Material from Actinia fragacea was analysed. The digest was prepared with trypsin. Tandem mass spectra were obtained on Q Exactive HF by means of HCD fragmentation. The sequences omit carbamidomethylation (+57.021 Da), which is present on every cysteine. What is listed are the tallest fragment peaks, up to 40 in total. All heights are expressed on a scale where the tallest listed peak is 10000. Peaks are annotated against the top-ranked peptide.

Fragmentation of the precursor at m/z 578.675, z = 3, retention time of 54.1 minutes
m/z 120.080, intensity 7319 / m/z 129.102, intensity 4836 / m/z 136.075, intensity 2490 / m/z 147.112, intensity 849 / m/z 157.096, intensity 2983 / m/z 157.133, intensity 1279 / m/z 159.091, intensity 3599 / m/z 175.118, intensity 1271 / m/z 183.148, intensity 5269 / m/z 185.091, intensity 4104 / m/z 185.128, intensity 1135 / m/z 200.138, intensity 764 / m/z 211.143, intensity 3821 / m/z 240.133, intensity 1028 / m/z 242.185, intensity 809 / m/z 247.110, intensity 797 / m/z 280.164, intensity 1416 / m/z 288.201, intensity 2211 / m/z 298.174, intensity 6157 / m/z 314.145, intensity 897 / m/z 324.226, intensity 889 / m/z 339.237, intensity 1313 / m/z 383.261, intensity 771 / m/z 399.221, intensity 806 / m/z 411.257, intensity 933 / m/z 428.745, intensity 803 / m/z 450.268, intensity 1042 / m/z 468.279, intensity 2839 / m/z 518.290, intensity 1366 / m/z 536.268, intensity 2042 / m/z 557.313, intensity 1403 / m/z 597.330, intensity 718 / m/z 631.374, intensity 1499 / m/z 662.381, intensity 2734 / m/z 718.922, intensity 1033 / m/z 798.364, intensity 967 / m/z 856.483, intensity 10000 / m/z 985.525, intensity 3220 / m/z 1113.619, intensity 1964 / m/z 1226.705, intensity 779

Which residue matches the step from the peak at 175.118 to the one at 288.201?
Gap 113.083: leucine or isoleucine (L/I), residue mass 113.084.

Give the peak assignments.
175.118 -> y1 +R, 288.201 -> y2 +L, 518.290 -> y4 +TE, 631.374 -> y5 +L, 856.483 -> y7 +PQ, 428.745 -> y7++, 985.525 -> y8 +E, 1113.619 -> y9 +K, 557.313 -> y9++, 1226.705 -> y10 +L, 662.381 -> y11++ +P, 718.922 -> y12++ +L, 185.091 -> b2 +SP, 298.174 -> b3 +L, 411.257 -> b4 +L, 280.164 -> b3-H2O, 157.096 -> a2, 383.261 -> a4, 183.148 -> PL-CO internal, 211.143 -> PL internal, 242.185 -> LK internal, 324.226 -> PLL internal, 339.237 -> PLK internal, 468.279 -> PLKE internal

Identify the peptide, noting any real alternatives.
SPLLPLKEPQLTELR
How sure: 99%

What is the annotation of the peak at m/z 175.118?
m/z 175.118, ion y1, the last residue (R), charge 1+.